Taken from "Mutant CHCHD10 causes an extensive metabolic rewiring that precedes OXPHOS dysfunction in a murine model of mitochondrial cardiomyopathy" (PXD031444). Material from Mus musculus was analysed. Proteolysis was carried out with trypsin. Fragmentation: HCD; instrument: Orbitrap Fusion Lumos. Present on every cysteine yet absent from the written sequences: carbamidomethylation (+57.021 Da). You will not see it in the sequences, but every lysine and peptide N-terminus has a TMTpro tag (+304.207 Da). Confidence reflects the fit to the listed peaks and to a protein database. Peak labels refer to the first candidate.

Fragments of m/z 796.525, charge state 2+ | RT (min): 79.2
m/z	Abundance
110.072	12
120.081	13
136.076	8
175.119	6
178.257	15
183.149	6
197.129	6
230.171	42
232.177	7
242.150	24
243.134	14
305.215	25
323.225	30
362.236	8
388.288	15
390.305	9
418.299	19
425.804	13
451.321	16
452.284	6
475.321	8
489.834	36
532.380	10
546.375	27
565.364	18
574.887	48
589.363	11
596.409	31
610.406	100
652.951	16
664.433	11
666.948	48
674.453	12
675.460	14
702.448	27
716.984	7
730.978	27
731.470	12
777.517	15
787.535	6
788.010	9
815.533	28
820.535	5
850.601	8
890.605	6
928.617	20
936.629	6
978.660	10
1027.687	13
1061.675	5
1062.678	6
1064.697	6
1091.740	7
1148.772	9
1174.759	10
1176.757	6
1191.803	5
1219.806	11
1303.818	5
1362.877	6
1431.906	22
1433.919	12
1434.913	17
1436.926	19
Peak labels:
451.321 y1 +K
565.364 y2 +N
664.433 y3 +V
777.517 y4 +L
890.605 y5 +I
362.236 b1 +G
475.321 b2 +L
589.363 b4 +GG
702.448 b5 +L
815.533 b6 +I
928.617 b7 +L
1027.687 b8 +V
674.453 a5
787.535 a6
788.010 precursor-NH3(2+)
305.215 cleaved tag
Candidate: GLGGLILVNK, 99%
Mods: only the fixed ones; Theoretical neutral mass: 1591.0318 Da; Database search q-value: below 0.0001; Precursor neutral mass: 1591.035 Da; Order not shown by the fragments: none